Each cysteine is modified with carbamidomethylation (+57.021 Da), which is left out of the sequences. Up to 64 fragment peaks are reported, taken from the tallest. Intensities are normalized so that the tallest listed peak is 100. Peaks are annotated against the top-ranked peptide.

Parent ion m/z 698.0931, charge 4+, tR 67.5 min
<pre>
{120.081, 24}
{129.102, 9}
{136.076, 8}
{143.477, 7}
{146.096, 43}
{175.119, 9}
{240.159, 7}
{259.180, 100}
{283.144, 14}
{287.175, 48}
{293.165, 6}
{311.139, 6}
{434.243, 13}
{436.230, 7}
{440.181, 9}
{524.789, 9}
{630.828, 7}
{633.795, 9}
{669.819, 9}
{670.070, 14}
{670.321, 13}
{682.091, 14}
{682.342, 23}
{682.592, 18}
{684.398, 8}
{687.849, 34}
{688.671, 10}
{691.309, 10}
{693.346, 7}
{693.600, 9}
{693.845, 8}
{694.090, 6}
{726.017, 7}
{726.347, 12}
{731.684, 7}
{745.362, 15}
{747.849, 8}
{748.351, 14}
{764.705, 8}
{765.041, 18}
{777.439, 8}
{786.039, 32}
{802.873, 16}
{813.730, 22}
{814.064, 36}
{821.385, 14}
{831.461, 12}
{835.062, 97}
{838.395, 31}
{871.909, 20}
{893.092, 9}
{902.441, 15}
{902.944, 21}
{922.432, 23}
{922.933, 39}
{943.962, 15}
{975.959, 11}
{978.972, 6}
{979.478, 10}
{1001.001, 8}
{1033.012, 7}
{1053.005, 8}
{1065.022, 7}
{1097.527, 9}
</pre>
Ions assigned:
m/z 175.119: y1 +R
m/z 777.439: y6
m/z 524.789: y8(2+) +RD
m/z 630.828: y10(2+) +PD
m/z 687.849: y11(2+) +N
m/z 745.362: y12(2+) +D
m/z 802.873: y13(2+) +D
m/z 838.395: y14(2+) +A
m/z 902.441: y15(2+) +K
m/z 975.959: y16(2+) +M(ox)
m/z 688.671: y17(3+) +I
m/z 731.684: y18(3+) +E
m/z 786.039: y19(3+) +Y
m/z 835.062: y20(3+) +F
m/z 287.175: b2 +(+26)-LF
m/z 434.243: b3 +F
m/z 726.347: b5 +YE
m/z 943.962: y16-CH4SO(2+)
m/z 259.180: a2
m/z 682.091: p-CH4SO(4+)
m/z 283.144: int FY-CO
m/z 311.139: int FY
m/z 440.181: int FYE
m/z 120.081: imm F
m/z 136.076: imm Y
m/z 682.342: p-CH4SO(4+)+i
m/z 682.592: p-CH4SO(4+)+2i
m/z 902.944: y15(2+)+i
Suggested sequence: (+26)-LFFYEIM(ox)KADDNPDRDWFGVIR (confidence 0.80); something else (confidence 0.20)

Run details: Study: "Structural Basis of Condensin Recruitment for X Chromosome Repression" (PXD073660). Origin (species): Caenorhabditis elegans. Recorded for this sample: treatment: BS3 cross-linking; dose: 0.5 mM BS3; extract: in-gel trypsin digest of cross-linked bands. Protein digestion was performed with trypsin. The data come from Orbitrap Ascend.